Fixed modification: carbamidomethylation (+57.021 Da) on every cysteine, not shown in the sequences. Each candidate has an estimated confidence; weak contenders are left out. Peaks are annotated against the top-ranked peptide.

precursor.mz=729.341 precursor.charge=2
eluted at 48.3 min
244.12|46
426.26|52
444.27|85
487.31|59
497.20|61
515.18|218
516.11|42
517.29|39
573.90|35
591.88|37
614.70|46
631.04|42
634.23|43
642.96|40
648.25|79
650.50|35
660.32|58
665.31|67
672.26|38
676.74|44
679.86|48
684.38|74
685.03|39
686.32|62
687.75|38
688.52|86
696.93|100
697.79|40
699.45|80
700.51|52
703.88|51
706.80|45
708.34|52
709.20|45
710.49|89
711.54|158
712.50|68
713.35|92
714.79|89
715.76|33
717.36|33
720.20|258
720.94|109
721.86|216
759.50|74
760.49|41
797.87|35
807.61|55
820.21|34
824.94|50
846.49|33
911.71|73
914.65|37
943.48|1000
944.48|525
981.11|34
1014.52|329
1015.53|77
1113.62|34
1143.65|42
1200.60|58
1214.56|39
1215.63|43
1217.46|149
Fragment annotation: 244.12 -> y2, 759.50 -> y7, 846.49 -> y8, 943.48 -> y9, 1014.52 -> y10, 444.27 -> b5, 515.18 -> b6, 699.45 -> b8, 1113.62 -> b12, 1214.56 -> b13, 426.26 -> b5-H2O, 497.20 -> b6-H2O, 487.31 -> a6, 720.20 -> precursor-H2O²⁺, 516.11 -> b6 13C, 760.49 -> y7 13C, 944.48 -> y9 13C, 1015.53 -> y10 13C
Top candidate: AEDGAAPSPSSE(me)TPK, very low
Observed mass: 1456.667 Da

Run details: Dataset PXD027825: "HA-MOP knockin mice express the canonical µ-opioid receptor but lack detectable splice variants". Biological source: Mus musculus. The sample: material: brain HA immunoprecipitate, HA-MOP gel band; genotype: HA-MOP knock-in (HA-tagged Oprm1); treatment: fentanyl; dose: 300 µg/kg i.p; time: 15 min; extract: anti-HA immunoprecipitation, in-gel tryptic digest. Protein digestion was performed with trypsin. Mass spectrometer LTQ Orbitrap Velos, fragmentation CID. The fragment scans are low resolution (about ±0.5 m/z).